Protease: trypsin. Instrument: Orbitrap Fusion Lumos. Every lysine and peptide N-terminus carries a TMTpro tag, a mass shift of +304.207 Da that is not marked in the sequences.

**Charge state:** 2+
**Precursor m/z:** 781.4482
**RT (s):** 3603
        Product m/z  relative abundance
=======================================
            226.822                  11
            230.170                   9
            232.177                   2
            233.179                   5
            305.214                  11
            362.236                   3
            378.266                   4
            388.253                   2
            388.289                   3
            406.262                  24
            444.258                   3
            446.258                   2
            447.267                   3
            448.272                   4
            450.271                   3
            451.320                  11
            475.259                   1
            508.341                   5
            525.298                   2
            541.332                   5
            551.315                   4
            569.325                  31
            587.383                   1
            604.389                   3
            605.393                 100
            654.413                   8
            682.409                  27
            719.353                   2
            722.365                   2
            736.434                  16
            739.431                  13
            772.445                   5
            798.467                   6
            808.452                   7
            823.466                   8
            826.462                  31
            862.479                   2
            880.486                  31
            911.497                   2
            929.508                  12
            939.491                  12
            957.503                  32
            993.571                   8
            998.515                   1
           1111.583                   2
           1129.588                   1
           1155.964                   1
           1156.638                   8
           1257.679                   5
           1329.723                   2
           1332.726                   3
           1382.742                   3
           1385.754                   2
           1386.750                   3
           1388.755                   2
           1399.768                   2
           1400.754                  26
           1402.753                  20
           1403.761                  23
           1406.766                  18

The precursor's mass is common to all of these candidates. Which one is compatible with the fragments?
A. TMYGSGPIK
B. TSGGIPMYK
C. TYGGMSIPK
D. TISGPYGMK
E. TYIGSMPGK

Answer: E
Looking at matched b and y ions, we get 4 for A, 4 for B, 6 for C, 4 for D and 15 for E.

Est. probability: 99%
Explained peaks: 305.21 = cleaved tag, 378.27 = a1+, 406.26 = b1+, 451.32 = y1+, 508.34 = y2+, 541.33 = a2+, 551.32 = b2-H2O+, 569.33 = b2+, 587.38 = y3-H2O+, 605.39 = y3+, 654.41 = a3+, 682.41 = b3+, 736.43 = y4+, 739.43 = b4+, 772.45 = p-H2O++, 798.47 = a5+, 808.45 = b5-H2O+, 823.47 = y5+, 826.46 = b5+, 862.48 = y6-H2O+, 880.49 = y6+, 929.51 = a6+, 939.49 = b6-H2O+, 957.50 = b6+, 993.57 = y7+, 1111.58 = b8+, 1156.64 = y8+